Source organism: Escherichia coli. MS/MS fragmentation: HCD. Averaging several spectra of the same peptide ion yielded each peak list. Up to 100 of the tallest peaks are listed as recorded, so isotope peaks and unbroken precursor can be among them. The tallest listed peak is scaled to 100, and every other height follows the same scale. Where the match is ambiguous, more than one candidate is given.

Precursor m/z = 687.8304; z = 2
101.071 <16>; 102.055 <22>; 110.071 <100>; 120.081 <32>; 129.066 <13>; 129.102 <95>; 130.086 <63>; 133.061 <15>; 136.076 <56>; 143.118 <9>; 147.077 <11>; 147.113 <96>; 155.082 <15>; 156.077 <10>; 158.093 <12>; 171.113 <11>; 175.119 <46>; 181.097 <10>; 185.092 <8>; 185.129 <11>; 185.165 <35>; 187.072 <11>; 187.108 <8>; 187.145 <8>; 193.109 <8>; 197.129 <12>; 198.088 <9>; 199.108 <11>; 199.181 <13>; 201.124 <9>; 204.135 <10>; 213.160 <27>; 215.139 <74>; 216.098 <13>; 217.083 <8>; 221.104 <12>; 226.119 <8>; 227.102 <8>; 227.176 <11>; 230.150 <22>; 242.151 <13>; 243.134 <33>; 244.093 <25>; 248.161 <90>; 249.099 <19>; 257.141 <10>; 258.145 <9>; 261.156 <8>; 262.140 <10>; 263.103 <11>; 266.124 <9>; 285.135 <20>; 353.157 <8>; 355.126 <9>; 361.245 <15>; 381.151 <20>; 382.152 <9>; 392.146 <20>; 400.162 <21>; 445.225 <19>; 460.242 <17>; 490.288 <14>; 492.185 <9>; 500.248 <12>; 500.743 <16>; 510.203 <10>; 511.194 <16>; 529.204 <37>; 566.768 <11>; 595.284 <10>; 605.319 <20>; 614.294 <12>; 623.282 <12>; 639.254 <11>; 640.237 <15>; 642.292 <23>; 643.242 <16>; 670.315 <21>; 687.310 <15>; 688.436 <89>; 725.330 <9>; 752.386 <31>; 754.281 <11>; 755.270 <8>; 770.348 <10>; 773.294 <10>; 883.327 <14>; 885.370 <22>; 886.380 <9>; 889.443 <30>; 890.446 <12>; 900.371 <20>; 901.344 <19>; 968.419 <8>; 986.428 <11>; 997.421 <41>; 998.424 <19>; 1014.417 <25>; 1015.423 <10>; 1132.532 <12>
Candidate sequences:
1) LEN(+0.98)QHFDEITK: 99%
Mods: deamidation on N3
Formula: C60H91N15O22
Bonds covered: 8 of 10
Species: Escherichia coli
Order not fixed by the main ion series: L1-E2, N3-Q4
Marked peaks:
- 110.07: H immonium
- 147.11: y1
- 129.10: y1-H2O
- 248.16: y2
- 215.14: a2
- 130.09: y1-NH3
- 529.20: int. HFDE
- 243.13: b2
- 120.08: F immonium
- 752.39: y6
- 889.44: y7
- 244.09: int. N(+0.98)Q
- 1014.42: b8
- 102.06: E immonium
- 230.15: y2-H2O
- 885.37: b7
- 400.16: int. HFD
- 285.14: int. HF
- 392.15: int. FDE
- 381.15: int. N(+0.98)QH
- 605.32: y5
- 445.23: y7^2
- 500.74: y8-NH3^2
- 101.07: Q immonium
- 361.25: y3
- 490.29: y4
- 216.10: int. N(+0.98)Q-CO
- 500.25: y8-H2O^2
- 623.28: b5
- 890.45: y7 iso1
- 1132.53: y9
- 263.10: int. FD
- 986.43: a8
- 566.77: y9^2
- 510.20: int. EN(+0.98)QH
- 257.14: int. HF-CO
- 770.35: b6
- 595.28: a5
- 1015.42: b8 iso1
- 886.38: b7 iso1
- 382.15: int. N(+0.98)QH iso1
- 266.12: int. QH